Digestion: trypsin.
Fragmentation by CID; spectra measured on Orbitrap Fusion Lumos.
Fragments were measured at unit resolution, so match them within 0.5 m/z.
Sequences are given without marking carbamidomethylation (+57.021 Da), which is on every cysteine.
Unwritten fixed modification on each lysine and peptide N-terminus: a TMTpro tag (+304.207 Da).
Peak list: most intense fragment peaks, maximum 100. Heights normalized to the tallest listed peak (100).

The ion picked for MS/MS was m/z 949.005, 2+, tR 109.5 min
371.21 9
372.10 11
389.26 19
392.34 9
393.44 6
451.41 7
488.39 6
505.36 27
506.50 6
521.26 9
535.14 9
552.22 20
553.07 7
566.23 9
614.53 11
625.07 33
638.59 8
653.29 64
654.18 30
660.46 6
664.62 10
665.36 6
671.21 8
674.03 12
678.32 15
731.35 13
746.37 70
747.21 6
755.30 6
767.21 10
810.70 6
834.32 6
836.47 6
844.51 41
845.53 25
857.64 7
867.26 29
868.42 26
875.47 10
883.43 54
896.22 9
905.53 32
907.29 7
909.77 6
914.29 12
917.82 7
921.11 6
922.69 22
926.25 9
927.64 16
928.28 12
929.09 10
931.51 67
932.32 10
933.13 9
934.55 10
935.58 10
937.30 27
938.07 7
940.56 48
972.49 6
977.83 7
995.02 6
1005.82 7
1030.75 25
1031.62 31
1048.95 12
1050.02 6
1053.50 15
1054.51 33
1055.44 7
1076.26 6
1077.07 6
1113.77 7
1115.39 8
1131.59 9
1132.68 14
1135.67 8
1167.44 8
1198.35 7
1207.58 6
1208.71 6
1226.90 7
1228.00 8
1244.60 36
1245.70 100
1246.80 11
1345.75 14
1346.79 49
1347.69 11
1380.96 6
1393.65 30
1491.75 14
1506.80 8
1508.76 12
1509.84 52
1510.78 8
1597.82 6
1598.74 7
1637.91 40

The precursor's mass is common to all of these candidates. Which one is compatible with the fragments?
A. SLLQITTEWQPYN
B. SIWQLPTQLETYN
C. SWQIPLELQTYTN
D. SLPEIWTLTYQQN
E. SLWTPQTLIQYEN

Candidate D.

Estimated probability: 99%
Fragment matches: y3+ (389.26), y4+ (552.22), y5+ (653.29), y8+ (1053.50), b1+ (392.34), b2+ (505.36), b4+ (731.35), b5+ (844.51), b7+ (1131.59), b8+ (1244.60), b9+ (1345.75), b10+ (1508.76), y3-H2O+ (371.21), y3-NH3+ (372.10), y4-NH3+ (535.14), b7-H2O+ (1113.77), b2+ M+1 (506.50), y4+ M+1 (553.07), y5+ M+1 (654.18), b5+ M+1 (845.53)